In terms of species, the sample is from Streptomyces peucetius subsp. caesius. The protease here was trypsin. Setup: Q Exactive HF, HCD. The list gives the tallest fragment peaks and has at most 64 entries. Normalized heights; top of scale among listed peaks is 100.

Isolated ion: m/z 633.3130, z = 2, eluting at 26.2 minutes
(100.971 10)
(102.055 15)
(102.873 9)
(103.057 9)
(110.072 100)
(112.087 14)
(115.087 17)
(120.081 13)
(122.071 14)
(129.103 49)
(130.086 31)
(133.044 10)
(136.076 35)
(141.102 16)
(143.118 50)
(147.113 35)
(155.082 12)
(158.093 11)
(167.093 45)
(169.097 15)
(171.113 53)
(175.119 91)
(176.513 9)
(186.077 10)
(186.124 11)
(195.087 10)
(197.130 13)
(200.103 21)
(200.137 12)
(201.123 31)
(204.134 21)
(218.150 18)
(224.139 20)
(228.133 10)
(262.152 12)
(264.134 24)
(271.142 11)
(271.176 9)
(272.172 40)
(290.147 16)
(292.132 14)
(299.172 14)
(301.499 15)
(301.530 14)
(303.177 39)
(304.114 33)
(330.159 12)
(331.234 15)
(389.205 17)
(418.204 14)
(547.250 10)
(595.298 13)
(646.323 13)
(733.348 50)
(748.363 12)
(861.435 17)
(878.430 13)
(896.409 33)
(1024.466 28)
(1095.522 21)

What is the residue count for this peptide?
A total of 13 residues.

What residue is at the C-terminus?
The residue is arginine (R).

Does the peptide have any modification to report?
Nope.

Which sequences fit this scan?
VAAGAYSVEDGAR - 99%

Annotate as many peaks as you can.
175.119 is y1, 171.113 is b2, 143.118 is a2, 733.348 is y7, 303.177 is y3, 136.076 is immonium Y, 896.409 is y8, 1024.466 is y10, 200.103 is internal AAG, 224.139 is b3-H2O, 102.055 is immonium E, 292.132 is internal GAY, 112.087 is immonium R-NH3, 299.172 is b4, 418.204 is y4, 646.323 is y6, 271.142 is internal AAGA, 158.093 is y1-NH3, 547.250 is y5, 271.176 is a4

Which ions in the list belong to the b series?
b2 and b4.

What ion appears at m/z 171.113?
The signal at m/z 171.113 corresponds to b2, namely the first 2 residues (VA), charge 1+.